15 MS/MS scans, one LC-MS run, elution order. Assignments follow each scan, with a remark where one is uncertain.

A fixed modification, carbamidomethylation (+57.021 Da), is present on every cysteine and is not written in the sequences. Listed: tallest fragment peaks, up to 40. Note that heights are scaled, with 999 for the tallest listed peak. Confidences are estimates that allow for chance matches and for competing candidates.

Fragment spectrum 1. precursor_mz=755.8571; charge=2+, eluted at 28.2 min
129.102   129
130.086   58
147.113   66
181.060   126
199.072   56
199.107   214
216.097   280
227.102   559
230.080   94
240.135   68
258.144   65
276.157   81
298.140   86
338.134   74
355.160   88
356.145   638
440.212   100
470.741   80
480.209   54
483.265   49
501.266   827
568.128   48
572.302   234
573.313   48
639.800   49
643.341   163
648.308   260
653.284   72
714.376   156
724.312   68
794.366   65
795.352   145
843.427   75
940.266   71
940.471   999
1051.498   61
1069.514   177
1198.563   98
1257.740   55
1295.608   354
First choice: SQPEEPEAAAPQEK (prob. 0.99)
Peak annotations:
  147.113 y1
  276.157 y2
  501.266 y4
  572.302 y5
  643.341 y6
  714.376 y7
  843.427 y8
  940.471 y9
  470.741 y9(2+)
  1069.514 y10
  1198.563 y11
  1295.608 y12
  648.308 y12(2+)
  216.097 b2
  129.102 y1-18
  130.086 y1-17
  258.144 y2-18
  1051.498 y10-18
  639.800 y12-17(2+)
  199.072 b2-17
  199.107 int. PE-28
  227.102 int. PE
  240.135 int. AAP
  298.140 int. PEA
  338.134 int. PEE-18
  355.160 int. QPE
  356.145 int. PEE
  440.212 int. PEAAA

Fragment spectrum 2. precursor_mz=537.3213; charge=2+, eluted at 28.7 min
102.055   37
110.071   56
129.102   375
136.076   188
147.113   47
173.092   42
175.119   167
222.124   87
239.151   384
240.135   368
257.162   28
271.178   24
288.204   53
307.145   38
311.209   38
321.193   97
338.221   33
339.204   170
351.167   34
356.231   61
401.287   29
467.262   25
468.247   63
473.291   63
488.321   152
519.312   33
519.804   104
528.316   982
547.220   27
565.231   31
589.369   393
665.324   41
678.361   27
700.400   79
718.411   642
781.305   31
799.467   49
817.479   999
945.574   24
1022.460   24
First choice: QKVETSIIR (prob. 0.99)
Peak annotations:
  175.119 y1
  288.204 y2
  401.287 y3
  488.321 y4
  589.369 y5
  718.411 y6
  817.479 y7
  945.574 y8
  473.291 y8(2+)
  257.162 b2
  356.231 b3
  271.178 y2-17
  700.400 y6-18
  799.467 y7-18
  239.151 b2-18
  240.135 b2-17
  338.221 b3-18
  339.204 b3-17
  467.262 b4-18
  468.247 b4-17
  528.316 parent-18(2+)
  102.055 Imm-E

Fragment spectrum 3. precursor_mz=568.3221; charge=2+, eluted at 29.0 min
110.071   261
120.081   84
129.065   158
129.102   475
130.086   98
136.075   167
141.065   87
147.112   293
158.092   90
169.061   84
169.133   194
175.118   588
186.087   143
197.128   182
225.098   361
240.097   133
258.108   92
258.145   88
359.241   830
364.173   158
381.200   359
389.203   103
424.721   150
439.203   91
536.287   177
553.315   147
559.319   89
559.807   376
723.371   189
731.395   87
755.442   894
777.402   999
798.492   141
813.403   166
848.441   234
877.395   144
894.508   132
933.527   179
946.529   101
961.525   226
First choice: SHRPALDALR (prob. 0.99)
Peak annotations:
  175.118 y1
  359.241 y3
  755.442 y7
  225.098 b2
  381.200 b3
  777.402 b7
  389.203 b7(2+)
  848.441 b8
  424.721 b8(2+)
  961.525 b9
  158.092 y1-17
  894.508 y8-17
  364.173 b3-17
  933.527 a9
  559.319 parent-18(2+)
  559.807 parent-17(2+)
  110.071 Imm-H

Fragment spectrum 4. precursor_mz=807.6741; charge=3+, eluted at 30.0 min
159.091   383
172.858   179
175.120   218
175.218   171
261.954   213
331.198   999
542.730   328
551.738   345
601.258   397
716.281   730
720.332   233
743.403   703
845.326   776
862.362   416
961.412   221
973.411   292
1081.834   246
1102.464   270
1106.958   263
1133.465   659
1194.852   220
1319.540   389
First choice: RAEEDDEKEWGDDEEEQPSK (prob. 0.90)
Peak annotations:
  331.198 y3
  961.412 y8
  1133.465 y10
  1319.540 y11
  601.258 b5
  716.281 b6
  845.326 b7
  1102.464 b9
  551.738 b9(2+)
  542.730 b9-18(2+)
  159.091 Imm-W

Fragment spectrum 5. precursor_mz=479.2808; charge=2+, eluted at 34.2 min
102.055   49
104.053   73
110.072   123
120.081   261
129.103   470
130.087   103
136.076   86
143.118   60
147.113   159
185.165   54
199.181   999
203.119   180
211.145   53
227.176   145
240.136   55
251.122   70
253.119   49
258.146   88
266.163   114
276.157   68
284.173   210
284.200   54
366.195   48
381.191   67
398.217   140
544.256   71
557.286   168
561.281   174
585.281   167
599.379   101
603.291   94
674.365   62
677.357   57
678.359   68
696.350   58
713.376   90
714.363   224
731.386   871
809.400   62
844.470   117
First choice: LIGLYNHK (prob. 0.99)
Peak annotations:
  147.113 y1
  284.173 y2
  398.217 y3
  561.281 y4
  674.365 y5
  731.386 y6
  366.195 y6(2+)
  844.470 y7
  227.176 b2
  284.200 b3
  129.103 y1-18
  130.087 y1-17
  266.163 y2-18
  381.191 y3-17
  544.256 y4-17
  714.363 y6-17
  199.181 a2
  110.072 Imm-H
  136.076 Imm-Y

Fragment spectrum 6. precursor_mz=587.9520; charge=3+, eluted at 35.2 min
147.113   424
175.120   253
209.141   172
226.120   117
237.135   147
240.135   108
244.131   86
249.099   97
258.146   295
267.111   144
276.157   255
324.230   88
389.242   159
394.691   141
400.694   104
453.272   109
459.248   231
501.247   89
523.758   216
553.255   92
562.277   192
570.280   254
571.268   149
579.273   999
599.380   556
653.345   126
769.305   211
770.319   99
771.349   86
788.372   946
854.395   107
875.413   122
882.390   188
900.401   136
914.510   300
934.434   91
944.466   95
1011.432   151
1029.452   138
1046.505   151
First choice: HVLYGTM(ox)GVPEHSYR (prob. 0.90)
Peak annotations:
  175.120 y1
  562.277 y4
  788.372 y6
  394.691 y6(2+)
  944.466 y8
  237.135 b2
  875.413 b8
  771.349 y6-17
  653.345 b6-18
  400.694 b7-18(2+)
  209.141 a2

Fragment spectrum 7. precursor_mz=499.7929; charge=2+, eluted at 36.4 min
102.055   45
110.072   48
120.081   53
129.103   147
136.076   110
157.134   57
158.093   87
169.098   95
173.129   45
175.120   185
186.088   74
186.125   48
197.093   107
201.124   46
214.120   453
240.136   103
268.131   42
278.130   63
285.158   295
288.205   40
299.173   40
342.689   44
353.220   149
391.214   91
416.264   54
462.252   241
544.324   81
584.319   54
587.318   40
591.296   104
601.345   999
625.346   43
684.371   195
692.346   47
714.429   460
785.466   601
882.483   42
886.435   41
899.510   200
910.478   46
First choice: VNALGQQLR (prob. 0.99)
Peak annotations:
  175.120 y1
  288.205 y2
  416.264 y3
  544.324 y4
  601.345 y5
  714.429 y6
  785.466 y7
  899.510 y8
  214.120 b2
  285.158 b3
  158.093 y1-17
  584.319 y5-17
  882.483 y8-17
  197.093 b2-17
  268.131 b3-17
  186.125 a2
  186.088 int. NA
  299.173 int. NAL

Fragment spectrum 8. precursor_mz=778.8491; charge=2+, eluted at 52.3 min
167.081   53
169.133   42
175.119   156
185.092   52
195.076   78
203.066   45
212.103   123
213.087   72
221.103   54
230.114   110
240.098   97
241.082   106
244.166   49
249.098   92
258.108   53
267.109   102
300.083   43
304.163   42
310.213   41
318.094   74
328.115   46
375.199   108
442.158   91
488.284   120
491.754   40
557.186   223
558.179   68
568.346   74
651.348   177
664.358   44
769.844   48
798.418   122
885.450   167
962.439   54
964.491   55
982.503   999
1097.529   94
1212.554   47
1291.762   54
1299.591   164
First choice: QESDDPSFYLAER (prob. 0.99)
Peak annotations:
  175.119 y1
  304.163 y2
  375.199 y3
  488.284 y4
  651.348 y5
  798.418 y6
  885.450 y7
  982.503 y8
  491.754 y8(2+)
  1097.529 y9
  1212.554 y10
  1299.591 y11
  258.108 b2
  964.491 y8-18
  240.098 b2-18
  241.082 b2-17
  328.115 b3-17
  442.158 b4-18
  557.186 b5-18
  230.114 a2
  769.844 parent-18(2+)
  167.081 int. PS-18
  185.092 int. PS
  203.066 int. SD
  213.087 int. DP
  300.083 int. SDD-18
  318.094 int. SDD

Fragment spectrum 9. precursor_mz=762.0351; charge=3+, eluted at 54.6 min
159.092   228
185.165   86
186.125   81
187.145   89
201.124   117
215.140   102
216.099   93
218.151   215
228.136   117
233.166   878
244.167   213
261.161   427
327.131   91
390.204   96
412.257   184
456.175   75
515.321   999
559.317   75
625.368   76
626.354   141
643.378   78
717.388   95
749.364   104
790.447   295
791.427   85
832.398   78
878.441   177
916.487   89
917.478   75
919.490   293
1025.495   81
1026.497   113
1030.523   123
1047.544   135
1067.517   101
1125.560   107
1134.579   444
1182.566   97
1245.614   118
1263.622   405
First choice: GTAHPGEVTATCWAQSAFPAPK (prob. 0.90)
Peak annotations:
  244.167 y2
  412.257 y4
  559.317 y5
  717.388 y7
  916.487 y9
  749.364 b8
  832.398 b9-18
  159.092 Imm-W
Likely co-fragmented peptide: FLESQEFQPSIAK (2+, m/z 762.39): y2 218.151, b2 261.161, b3 390.204, y5 515.321, y6 643.378, y7 790.447, y8 919.490, y9 1047.544, y10 1134.579, y11 1263.622

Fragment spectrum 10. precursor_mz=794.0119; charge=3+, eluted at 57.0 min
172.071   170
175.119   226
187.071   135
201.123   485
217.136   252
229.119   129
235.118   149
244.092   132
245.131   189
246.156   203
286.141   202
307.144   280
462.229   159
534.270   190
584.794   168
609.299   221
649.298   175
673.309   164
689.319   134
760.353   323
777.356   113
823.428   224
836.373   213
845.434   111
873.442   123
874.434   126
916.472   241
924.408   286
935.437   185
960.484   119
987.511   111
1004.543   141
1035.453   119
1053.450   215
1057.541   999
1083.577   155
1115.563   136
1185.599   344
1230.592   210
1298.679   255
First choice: IPHFPM(ox)EFTEEDNQDGAVCK (prob. 0.60)
Peak annotations:
  307.144 y2
  534.270 y5
  649.298 y6
  777.356 y7

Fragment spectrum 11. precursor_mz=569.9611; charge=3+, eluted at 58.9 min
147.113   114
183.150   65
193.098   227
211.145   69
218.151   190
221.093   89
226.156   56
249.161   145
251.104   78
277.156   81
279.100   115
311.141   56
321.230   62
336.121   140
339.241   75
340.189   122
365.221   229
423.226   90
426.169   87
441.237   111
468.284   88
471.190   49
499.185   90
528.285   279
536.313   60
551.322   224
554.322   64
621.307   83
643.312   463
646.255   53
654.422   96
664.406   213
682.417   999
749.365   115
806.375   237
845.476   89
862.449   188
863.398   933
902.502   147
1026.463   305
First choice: KPLETLYGYDYFAK (prob. 0.99)
Peak annotations:
  147.113 y1
  218.151 y2
  365.221 y3
  528.285 y4
  643.312 y5
  806.375 y6
  863.398 y7
  1026.463 y8
  226.156 b2
  339.241 b3
  468.284 b4
  682.417 b6
  845.476 b7
  902.502 b8
  321.230 b3-18
  551.322 b5-18
  664.406 b6-18
  654.422 a6
  183.150 int. PL-28
  193.098 int. YG-28
  211.145 int. PL
  221.093 int. YG
  249.161 int. LY-28
  251.104 int. YD-28
  277.156 int. LY
  279.100 int. YD
  311.141 int. YF
  336.121 int. GYD
  340.189 int. PLE
  426.169 int. DYF
  441.237 int. PLET
  499.185 int. YGYD
  554.322 int. PLETL

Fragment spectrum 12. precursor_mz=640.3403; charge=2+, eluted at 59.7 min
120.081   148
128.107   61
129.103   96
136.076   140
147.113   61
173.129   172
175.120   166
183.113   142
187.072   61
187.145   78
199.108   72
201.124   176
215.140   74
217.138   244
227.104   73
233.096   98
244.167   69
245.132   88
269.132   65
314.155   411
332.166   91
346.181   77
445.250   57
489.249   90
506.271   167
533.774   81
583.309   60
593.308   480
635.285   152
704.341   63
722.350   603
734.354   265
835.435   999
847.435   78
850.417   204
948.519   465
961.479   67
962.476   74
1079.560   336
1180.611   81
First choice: VTMILESPSFR (prob. 0.99)
Peak annotations:
  175.120 y1
  506.271 y4
  593.308 y5
  722.350 y6
  835.435 y7
  948.519 y8
  1079.560 y9
  1180.611 y10
  201.124 b2
  332.166 b3
  445.250 b4
  489.249 y4-17
  704.341 y6-18
  183.113 b2-18
  314.155 b3-18
  173.129 a2
  217.138 int. MI-28
  233.096 int. TM
  245.132 int. MI
  346.181 int. TMI
  120.081 Imm-F

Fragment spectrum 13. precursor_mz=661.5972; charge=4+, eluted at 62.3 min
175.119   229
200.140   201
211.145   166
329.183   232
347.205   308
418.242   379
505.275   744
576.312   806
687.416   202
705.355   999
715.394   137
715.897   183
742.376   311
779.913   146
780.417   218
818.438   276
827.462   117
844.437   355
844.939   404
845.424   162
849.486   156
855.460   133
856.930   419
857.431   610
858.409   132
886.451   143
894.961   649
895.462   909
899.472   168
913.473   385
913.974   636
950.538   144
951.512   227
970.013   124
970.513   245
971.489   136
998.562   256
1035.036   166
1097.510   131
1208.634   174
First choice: AKEPSTQITEEVRDQLLEASAATR (prob. 0.99)
Peak annotations:
  175.119 y1
  347.205 y3
  418.242 y4
  505.275 y5
  576.312 y6
  705.355 y7
  818.438 y8
  715.394 y13(2+)
  779.913 y14(2+)
  844.437 y15(2+)
  894.961 y16(2+)
  200.140 b2
  329.183 b3
  742.376 b7
  855.460 b8
  856.930 b15(2+)
  913.473 b16(2+)
  970.013 b17(2+)
  886.451 y16-17(2+)
  827.462 a8
  715.897 y13(2+) 13C
  780.417 y14(2+) 13C
  844.939 y15(2+) 13C
  857.431 b15(2+) 13C
  895.462 y16(2+) 13C
  913.974 b16(2+) 13C
  970.513 b17(2+) 13C

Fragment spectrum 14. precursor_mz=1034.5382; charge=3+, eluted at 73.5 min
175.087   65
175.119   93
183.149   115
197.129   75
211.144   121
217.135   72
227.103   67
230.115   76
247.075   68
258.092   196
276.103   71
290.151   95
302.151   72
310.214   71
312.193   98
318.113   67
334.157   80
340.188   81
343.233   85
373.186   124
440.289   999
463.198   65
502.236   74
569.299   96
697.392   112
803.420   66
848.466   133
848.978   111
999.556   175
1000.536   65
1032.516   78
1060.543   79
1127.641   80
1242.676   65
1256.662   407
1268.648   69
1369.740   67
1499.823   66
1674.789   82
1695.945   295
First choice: GSMVGPFQEAAFALPVSGLDKPVFTDPPVK (prob. 0.90)
Peak annotations:
  343.233 y3
  440.289 y4
  803.420 y7
  999.556 y9
  1127.641 y10
  1242.676 y11
  1499.823 y14
  1695.945 y16
  848.466 y16(2+)
  276.103 b3
  258.092 b3-18
  183.149 int. LP-28
  197.129 int. PV
  211.144 int. LP
  290.151 int. AAF
  302.151 int. GPF
  310.214 int. LPV
  373.186 int. PFQ
  569.299 int. PVSGLD

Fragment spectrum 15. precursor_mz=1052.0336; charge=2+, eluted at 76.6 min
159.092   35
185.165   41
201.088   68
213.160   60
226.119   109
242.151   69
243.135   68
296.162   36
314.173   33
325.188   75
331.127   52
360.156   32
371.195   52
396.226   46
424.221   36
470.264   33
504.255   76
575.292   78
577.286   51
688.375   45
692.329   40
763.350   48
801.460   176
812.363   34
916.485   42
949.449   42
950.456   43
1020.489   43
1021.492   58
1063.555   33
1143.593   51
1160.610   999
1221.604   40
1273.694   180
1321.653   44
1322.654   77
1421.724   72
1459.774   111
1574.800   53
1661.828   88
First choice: EALQSDWLPFDLLASGGQR (prob. 0.99)
Peak annotations:
  504.255 y5
  575.292 y6
  688.375 y7
  801.460 y8
  916.485 y9
  1063.555 y10
  1160.610 y11
  1273.694 y12
  1459.774 y13
  1574.800 y14
  1661.828 y15
  201.088 b2
  314.173 b3
  1143.593 y11-17
  296.162 b3-18
  424.221 b4-18
  812.363 b7-18
  242.151 int. LQ
  331.127 int. QSD
  360.156 int. PFD
  159.092 Imm-W

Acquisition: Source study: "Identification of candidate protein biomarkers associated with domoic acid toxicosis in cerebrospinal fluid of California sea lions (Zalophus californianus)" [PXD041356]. Sample from Zalophus californianus. Proteomics of cerebrospinal fluid from stranded California sea lions to find candidate biomarkers of domoic acid toxicosis. Animals were grouped as acute toxicosis (n=8), chronic toxicosis (n=19) or no toxicosis (n=13), with 40 post-mortem CSF samples analysed label-free. The sample: material: cerebrospinal fluid; setting: stranded animals in rehabilitation, collected post-mortem. The peptides come from proteins digested with trypsin. Instrument: Orbitrap Fusion Lumos.